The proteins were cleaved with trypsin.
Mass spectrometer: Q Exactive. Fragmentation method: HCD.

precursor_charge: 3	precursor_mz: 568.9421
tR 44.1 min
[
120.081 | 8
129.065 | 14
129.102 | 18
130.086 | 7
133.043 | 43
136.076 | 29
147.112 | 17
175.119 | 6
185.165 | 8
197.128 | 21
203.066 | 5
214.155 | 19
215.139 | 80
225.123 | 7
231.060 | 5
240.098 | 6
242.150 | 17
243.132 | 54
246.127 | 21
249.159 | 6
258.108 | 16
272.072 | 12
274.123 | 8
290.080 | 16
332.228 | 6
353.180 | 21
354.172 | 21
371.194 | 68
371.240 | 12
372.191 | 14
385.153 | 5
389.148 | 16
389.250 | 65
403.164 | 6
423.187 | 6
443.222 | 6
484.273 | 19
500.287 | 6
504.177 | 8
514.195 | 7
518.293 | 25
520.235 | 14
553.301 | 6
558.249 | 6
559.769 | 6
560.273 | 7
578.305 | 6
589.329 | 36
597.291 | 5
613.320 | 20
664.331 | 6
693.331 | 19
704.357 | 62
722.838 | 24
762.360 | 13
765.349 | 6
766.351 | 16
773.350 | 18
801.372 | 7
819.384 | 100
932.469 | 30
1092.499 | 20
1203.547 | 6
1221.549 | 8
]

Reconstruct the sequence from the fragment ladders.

Precursor (3+) at m/z 568.9421: neutral mass 1703.804 Da.

Stepping through the y ions from the C-terminus, beginning from water plus a proton (19.018):
y1 147.112: +128.094 = K
y(n) 389.250: +242.138 = maybe E + L/I, or K + N; order not shown
y(n) 518.293: +129.043 = E
y(n) 589.329: +71.036 = A
y(n) 704.357: +115.028 = D
y(n) 819.384: +115.027 = D
y(n) 932.469: +113.085 = L/I
y(n) 1092.499: +160.030 = C(+57.02)
y(n) 1221.549: +129.050 = E
Beyond the last y ion, up to the whole peptide (MH+): 483.26 = an unassigned stretch

Reading from the N-terminal end, the b series starts at a proton (1.007):
b2 243.132: +242.125 = maybe E + L/I, or K + N; order not shown
b3 371.194: +128.062 = Q
b4 484.273: +113.079 = L/I
b5 613.320: +129.047 = E
b6 773.350: +160.030 = C(+57.02)

These steps get as far as (242.125 Da)QLEC[Carbamidomethyl]LDDAE(242.138 Da)K, leaving the gaps open. I and L are not distinguished.

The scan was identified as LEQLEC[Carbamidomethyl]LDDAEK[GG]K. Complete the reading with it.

LE weighs 242.127, for the gap of 242.125.
K[GG] weighs 242.138, for the gap of 242.138.
Its calculated mass is 1703.804 Da, and the precursor gives 1703.804.

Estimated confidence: 0.99
Interpreted peaks: 129.102 (y1-H2O), 130.086 (y1-NH3), 133.043 (imm(C(cam))), 147.112 (y1), 203.066 (int DD-CO), 214.155 (int QL-CO), 215.139 (a2), 225.123 (b2-H2O), 231.060 (int DD), 240.098 (int EQ-H2O), 242.150 (int QL), 243.132 (b2), 246.127 (int C[Carbamidomethyl]L-CO), 258.108 (int EQ), 272.072 (int EC[Carbamidomethyl]-H2O), 274.123 (int C[Carbamidomethyl]L), 290.080 (int EC[Carbamidomethyl]), 353.180 (b3-H2O), 371.194 (b3), 371.240 (y2-H2O), 385.153 (int LEC[Carbamidomethyl]-H2O), 389.148 (int C[Carbamidomethyl]LD), 389.250 (y2), 403.164 (int LEC[Carbamidomethyl]), 443.222 (int AEK[GG]), 484.273 (b4), 500.287 (y3-H2O), 504.177 (int C[Carbamidomethyl]LDD), 518.293 (y3), 558.249 (int DAEK[GG]), 589.329 (y4), 613.320 (b5), 704.357 (y5), 722.838 (y11-H2O^2), 773.350 (b6), 801.372 (y6-H2O), 819.384 (y6), 932.469 (y7), 1092.499 (y8), 1221.549 (y9)